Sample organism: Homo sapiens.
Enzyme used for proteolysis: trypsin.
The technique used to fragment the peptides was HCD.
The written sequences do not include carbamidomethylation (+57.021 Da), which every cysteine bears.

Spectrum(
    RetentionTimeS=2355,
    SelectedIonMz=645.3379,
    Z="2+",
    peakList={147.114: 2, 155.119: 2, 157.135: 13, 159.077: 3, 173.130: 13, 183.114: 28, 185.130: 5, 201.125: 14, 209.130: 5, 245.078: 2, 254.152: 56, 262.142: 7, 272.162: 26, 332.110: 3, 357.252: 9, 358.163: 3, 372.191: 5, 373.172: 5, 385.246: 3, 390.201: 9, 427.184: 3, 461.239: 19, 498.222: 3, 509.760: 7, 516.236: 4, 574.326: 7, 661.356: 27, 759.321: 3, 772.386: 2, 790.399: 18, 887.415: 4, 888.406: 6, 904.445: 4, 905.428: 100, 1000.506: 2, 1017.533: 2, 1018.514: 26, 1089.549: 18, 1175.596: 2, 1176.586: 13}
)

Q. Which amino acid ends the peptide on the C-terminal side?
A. It is lysine (K).

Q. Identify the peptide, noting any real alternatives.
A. LSALN(+0.98)ESLAQDK
Assignment confidence: very strong
Also possible: none found

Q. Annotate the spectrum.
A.
- y1, 147.114
- y2, 262.142
- y3, 390.201
- y4, 461.239
- y5, 574.326
- y6, 661.356
- y7, 790.399
- y8, 905.428
- y9, 1018.514
- y9++, 509.760
- y10, 1089.549
- y11, 1176.586
- b2, 201.125
- b3, 272.162
- b4, 385.246
- y3-H2O, 372.191
- y3-NH3, 373.172
- y7-H2O, 772.386
- y8-H2O, 887.415
- y8-NH3, 888.406
- y9-H2O, 1000.506
- b2-H2O, 183.114
- b3-H2O, 254.152
- a2, 173.130
- a4, 357.252
- int. AL-CO, 157.135
- int. SA, 159.077
- int. AL, 185.130
- int. N(+0.98)E, 245.078
- int. N(+0.98)ES, 332.110
- int. LN(+0.98)E, 358.163

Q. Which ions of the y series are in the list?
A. y1, y2, y3, y4, y5, y6, y7, y8, y9, y10 and y11.

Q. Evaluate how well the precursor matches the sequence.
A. Error in ppm: +7.9 (calculated m/z 645.3328).

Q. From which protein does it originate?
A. Rootletin (CROCC, Q5TZA2), residues 741 to 752 (shared; other genes: 1).

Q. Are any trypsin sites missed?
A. No site was missed.